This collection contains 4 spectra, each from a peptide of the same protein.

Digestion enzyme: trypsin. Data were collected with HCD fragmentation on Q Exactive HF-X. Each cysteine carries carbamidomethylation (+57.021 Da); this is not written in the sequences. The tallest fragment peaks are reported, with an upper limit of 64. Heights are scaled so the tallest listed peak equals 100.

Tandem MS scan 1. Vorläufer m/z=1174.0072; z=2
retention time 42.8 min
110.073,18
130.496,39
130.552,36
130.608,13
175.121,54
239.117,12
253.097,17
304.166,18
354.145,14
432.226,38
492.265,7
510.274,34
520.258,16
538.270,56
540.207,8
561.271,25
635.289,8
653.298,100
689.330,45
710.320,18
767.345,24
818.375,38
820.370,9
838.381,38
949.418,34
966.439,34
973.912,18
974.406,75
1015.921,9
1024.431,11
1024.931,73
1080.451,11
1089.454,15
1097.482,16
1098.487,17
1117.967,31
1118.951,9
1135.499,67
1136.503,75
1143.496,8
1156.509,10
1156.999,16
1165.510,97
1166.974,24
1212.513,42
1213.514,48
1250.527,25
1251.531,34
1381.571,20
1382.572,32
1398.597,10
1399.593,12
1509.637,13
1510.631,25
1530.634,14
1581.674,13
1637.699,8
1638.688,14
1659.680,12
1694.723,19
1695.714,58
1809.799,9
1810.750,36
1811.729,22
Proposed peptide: IGETHDGGAQMDWMEQEQER
Confidence: 99%
Peak labels: y1 +R = 175.12; y2 +E = 304.17; y3 +Q = 432.23; y4 +E = 561.27; y5 +Q = 689.33; y6 +E = 818.38; y7 +M = 949.42; y8 +W = 1135.50; y9 +D = 1250.53; y10 +M = 1381.57; y11 +Q = 1509.64; y13 +GA = 1637.70; y14 +G = 1694.72; y16++ +HD = 973.91; y17++ +T = 1024.43; b5 = 538.27; b6 +D = 653.30; b7 +G = 710.32; b8 +G = 767.35; b9 +A = 838.38; b10 +Q = 966.44; b11 +M = 1097.48; b12 +D = 1212.51; b13 +W = 1398.60; y17-NH3++ = 1015.92; b5-H2O = 520.26; b6-H2O = 635.29; b9-H2O = 820.37; b11-NH3 = 1080.45; a5 = 510.27; internal-TH = 239.12; internal-HD = 253.10; internal-THD = 354.15; immonium H = 110.07; b11 13C = 1098.49; y8 13C = 1136.50; b12 13C = 1213.51; y9 13C = 1251.53; y10 13C = 1382.57; b13 13C = 1399.59; y13 13C = 1638.69

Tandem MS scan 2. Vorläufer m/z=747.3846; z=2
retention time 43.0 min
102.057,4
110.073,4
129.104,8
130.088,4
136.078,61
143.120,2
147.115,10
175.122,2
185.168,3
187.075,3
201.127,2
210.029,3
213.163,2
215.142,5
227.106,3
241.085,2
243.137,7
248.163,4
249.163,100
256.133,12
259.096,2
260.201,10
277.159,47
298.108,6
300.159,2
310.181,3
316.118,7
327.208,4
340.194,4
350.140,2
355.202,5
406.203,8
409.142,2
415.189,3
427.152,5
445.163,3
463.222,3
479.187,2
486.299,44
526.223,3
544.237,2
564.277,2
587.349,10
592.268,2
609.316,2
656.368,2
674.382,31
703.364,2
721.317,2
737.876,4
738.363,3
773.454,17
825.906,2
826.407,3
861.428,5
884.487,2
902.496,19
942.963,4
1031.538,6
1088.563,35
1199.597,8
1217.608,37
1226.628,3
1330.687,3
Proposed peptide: YLEGEEVSTPELK
Confidence: 99%
Peak labels: y1 +K = 147.12; y2 +L = 260.20; y4 +PE = 486.30; y5 +T = 587.35; y6 +S = 674.38; y7 +V = 773.45; y8 +E = 902.50; y9 +E = 1031.54; y10 +G = 1088.56; y11 +E = 1217.61; y12 +L = 1330.69; b2 +YL = 277.16; b3 +E = 406.20; b4 +G = 463.22; b5 +E = 592.27; b6 +E = 721.32; y1-H2O = 129.10; y1-NH3 = 130.09; y6-H2O = 656.37; y8-H2O = 884.49; y11-H2O = 1199.60; a2 = 249.16; a5 = 564.28; internal-EG = 187.08; internal-LE-CO = 215.14; internal-PE = 227.11; internal-EE-H2O = 241.09; internal-LE = 243.14; internal-EE = 259.10; internal-EGE-H2O = 298.11; internal-LEG = 300.16; internal-EGE = 316.12; internal-PEL = 340.19; internal-GEEV = 415.19; internal-EGEE = 445.16; immonium E = 102.06; immonium Y = 136.08

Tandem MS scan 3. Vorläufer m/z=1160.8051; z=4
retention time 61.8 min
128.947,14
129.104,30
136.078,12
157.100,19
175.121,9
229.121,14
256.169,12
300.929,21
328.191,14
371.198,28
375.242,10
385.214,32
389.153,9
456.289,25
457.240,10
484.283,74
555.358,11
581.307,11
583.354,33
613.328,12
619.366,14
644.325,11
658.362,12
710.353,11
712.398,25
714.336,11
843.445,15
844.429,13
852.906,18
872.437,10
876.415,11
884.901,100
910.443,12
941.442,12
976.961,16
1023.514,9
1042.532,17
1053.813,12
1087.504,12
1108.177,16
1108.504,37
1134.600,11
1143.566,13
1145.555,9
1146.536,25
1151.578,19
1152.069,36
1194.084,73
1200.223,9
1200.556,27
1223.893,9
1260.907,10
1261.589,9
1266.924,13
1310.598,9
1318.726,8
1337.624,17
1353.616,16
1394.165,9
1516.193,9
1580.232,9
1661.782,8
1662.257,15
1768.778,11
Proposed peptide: GVVDLVEMQAYLYENELGDDPHTVAIPEDM[Oxidation]QELAEEYRDK
Confidence: 99%
Peak labels: y4 = 581.31; y5 +E = 710.35; y7 +AE = 910.44; y8 +L = 1023.51; y11++ +M[Oxidation]QE = 714.34; y14 +PED = 1768.78; y14++ = 884.90; y15++ +I = 941.44; y16++ +A = 976.96; y19++ +HTV = 1145.56; y20++ +P = 1194.08; y23++ +GDD = 1337.62; y24++ +L = 1394.17; y27++ +ENE = 1580.23; y27+++ = 1053.81; y28++ +Y = 1661.78; y28+++ = 1108.18; y30+++ +YL = 1200.22; y31+++ +A = 1223.89; b2 +GV = 157.10; b3 +V = 256.17; b4 +D = 371.20; b5 +L = 484.28; b6 +V = 583.35; b7 +E = 712.40; b8 +M = 843.45; b10 +QA = 1042.53; y14-CH4SO++ = 852.91; a2 = 129.10; a5 = 456.29; a6 = 555.36; internal-DL = 229.12; internal-VDL = 328.19; internal-EMQ = 389.15; internal-PHTVAI = 619.37; immonium Y = 136.08; y28+++ 13C = 1108.50; y30+++ 13C = 1200.56

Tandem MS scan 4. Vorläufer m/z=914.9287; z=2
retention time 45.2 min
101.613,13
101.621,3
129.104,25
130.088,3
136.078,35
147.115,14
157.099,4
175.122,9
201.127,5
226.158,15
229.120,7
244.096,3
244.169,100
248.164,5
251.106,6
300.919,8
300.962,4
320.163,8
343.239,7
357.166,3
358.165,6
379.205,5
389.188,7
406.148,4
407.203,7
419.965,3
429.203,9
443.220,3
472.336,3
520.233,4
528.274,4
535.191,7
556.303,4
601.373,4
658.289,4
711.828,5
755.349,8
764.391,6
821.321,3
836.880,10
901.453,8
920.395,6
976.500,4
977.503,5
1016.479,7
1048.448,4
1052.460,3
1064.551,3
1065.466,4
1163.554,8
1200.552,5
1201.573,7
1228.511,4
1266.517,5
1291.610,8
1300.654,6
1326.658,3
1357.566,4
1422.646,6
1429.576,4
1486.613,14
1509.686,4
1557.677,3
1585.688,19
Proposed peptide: GVYSMQFDHYEEVPK
Confidence: 99%
Peak labels: y1 +K = 147.12; y2 +P = 244.17; y3 +V = 343.24; y6 +YEE = 764.39; y7 +H = 901.45; y8 +D = 1016.48; y9 +F = 1163.55; y10 +Q = 1291.61; y11 +M = 1422.65; y11++ = 711.83; y12 +S = 1509.69; y12++ = 755.35; y13++ +Y = 836.88; b2 +GV = 157.10; b3 +Y = 320.16; b4 +S = 407.20; b9 = 1065.47; b10 +Y = 1228.51; b11 +E = 1357.57; b12 +E = 1486.61; b13 +V = 1585.69; y1-NH3 = 130.09; y2-H2O = 226.16; b4-H2O = 389.19; b5-H2O = 520.23; a2 = 129.10; a4 = 379.21; internal-EV-CO = 201.13; internal-EV = 229.12; internal-YS = 251.11; internal-EEV = 358.17; immonium Y = 136.08

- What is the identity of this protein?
  Elongation factor G (fusA, A0A1D2JVD7, Brochothrix thermosphacta).

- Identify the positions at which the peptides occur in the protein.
  IGETHDGGAQMDWMEQEQER (40-59), GVVDLVEMQAYLYENELGDDPHTVAIPEDMQELAEEYRDK (174-213), YLEGEEVSTPELK (229-241), GVYSMQFDHYEEVPK (664-678).

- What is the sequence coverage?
  88 of 691 residues; coverage 13%.